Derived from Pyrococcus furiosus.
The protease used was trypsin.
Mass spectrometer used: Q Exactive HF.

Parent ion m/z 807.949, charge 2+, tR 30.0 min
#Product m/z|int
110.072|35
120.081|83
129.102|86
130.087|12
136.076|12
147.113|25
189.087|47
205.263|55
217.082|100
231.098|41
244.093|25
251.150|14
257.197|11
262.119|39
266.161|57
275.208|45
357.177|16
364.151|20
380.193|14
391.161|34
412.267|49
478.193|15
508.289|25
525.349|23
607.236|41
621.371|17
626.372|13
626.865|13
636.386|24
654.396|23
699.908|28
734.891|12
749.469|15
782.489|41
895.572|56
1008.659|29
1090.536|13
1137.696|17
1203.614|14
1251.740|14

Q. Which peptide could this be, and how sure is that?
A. SEFNEIIKEIHKK
Estimated confidence: 99%

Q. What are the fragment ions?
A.
147.11: y1 +K
275.21: y2 +K
412.27: y3 +H
525.35: y4 +I
654.40: y5 +E
782.49: y6 +K
895.57: y7 +I
1008.66: y8 +I
1137.70: y9 +E
1251.74: y10 +N
626.37: y10^2
699.91: y11^2 +F
217.08: b2 +SE
364.15: b3 +F
478.19: b4 +N
607.24: b5 +E
1090.54: b9
1203.61: b10 +I
734.89: b12^2 +HK
129.10: y1-18
130.09: y1-17
257.20: y2-18
636.39: y5-18
189.09: a2
244.09: internal NE
251.15: internal IH
262.12: internal FN
266.16: internal HK
357.18: internal NEI
380.19: internal EIH
391.16: internal EFN
508.29: internal KEIH
110.07: immonium H
120.08: immonium F

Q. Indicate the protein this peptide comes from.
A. DNA-directed RNA polymerase subunit Rpo1N (rpoA1, A0A5C0XPL7), residues 128 to 140 (shared; other genes: 1).

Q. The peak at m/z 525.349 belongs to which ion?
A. Identity of m/z 525.349: y4 - the last 4 residues (IHKK), charge 1+.

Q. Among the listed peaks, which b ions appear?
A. b2, b3, b4, b5, b9, b10 and b12.

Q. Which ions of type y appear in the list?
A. y1, y2, y3, y4, y5, y6, y7, y8, y9, y10 and y11.